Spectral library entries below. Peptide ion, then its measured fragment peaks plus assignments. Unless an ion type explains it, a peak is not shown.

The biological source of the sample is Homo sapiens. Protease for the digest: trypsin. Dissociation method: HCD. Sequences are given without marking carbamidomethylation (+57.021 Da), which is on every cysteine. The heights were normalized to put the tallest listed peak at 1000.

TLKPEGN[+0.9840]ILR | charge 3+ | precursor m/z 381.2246
"158.09","14" y1-NH3
"173.06","14" int(GN[+0.9840])
"175.12","113" y1
"187.14","757" a2
"197.13","36" b2-H2O
"199.11","20" int(PE-CO)
"201.15","40" y3++
"215.14","144" b2
"226.16","85" int(KP)
"227.10","32" int(PE)
"242.19","144" int(LK)
"271.17","35" y2-NH3
"284.12","13" int(PEG)
"288.20","375" y2
"355.20","23" int(KPE)
"362.19","12" b7-H2O++
"371.19","28" b7++
"375.22","95" p-H2O+++
"391.21","51" y7-H2O++
"399.15","53" int(PEGN[+0.9840])
"400.22","333" y7++
"401.29","254" y3
"412.22","20" int(KPEG)
"455.26","116" y8-H2O++
"455.76","133" y8-NH3++
"464.27","1000" y8++
"511.81","23" y9-H2O++
"516.32","89" y4
"520.81","222" y9++
"569.33","20" b5
"573.34","196" y5
"626.35","24" b6
"684.37","67" y6-H2O
"702.38","77" y6
"723.37","34" b7-H2O
"741.38","113" b7
"781.42","40" y7-H2O
"799.43","704" y7
How sure: 99%

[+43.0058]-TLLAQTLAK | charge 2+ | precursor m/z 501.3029
"101.07","31" immonium Q
"117.07","44" a1
"129.10","85" y1-H2O
"130.09","52" y1-NH3
"145.06","252" b1
"147.11","124" y1
"157.13","20" int(LA-CO)
"185.13","41" int(LA)
"187.14","490" int(TL-CO)
"197.13","39" int(TL-H2O)
"199.18","105" int(LL-CO)
"200.10","31" int(AQ)
"201.12","22" y2-NH3
"215.14","231" int(TL)
"218.15","130" y2
"227.18","47" int(LL)
"230.15","18" a2
"240.13","850" b2-H2O
"258.14","326" b2
"283.14","32" int(AQT-H2O)
"286.18","20" int(TLA)
"301.15","42" int(AQT)
"313.19","37" int(LAQ)
"331.23","69" y3
"343.23","28" a3
"371.23","131" b3
"372.73","45" y7++
"414.23","52" int(LAQT)
"429.28","20" y8++
"432.28","130" y4
"442.27","34" b4
"542.33","36" y5-H2O
"543.31","37" y5-NH3
"560.34","205" y5
"613.37","23" y6-H2O
"614.35","28" y6-NH3
"631.38","1000" y6
"744.46","883" y7
"857.55","190" y8
How sure: 99%

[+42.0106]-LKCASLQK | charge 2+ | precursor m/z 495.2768
"101.07","97" immonium Q
"128.11","416" a1
"129.10","1000" y1-H2O
"130.09","185" y1-NH3
"133.04","68" immonium C(cam)
"147.11","240" y1
"257.16","171" y2-H2O
"258.14","300" y2-NH3
"266.19","119" b2-H2O
"267.17","118" b2-NH3
"275.17","208" y2
"284.20","44" b2
"301.10","202" int(CAS-H2O)
"319.11","295" int(CAS)
"329.18","31" int(SLQ)
"388.25","79" y3
"417.73","22" y7++
"426.22","18" b3-H2O
"432.19","73" int(CASL)
"444.23","65" b3
"458.26","42" y4-NH3
"475.29","154" y4
"546.32","225" y5
"584.28","77" b5-H2O
"602.29","64" b5
"688.34","58" y6-H2O
"689.33","152" y6-NH3
"697.37","27" b6-H2O
"706.35","898" y6
"834.45","97" y7
How sure: 99%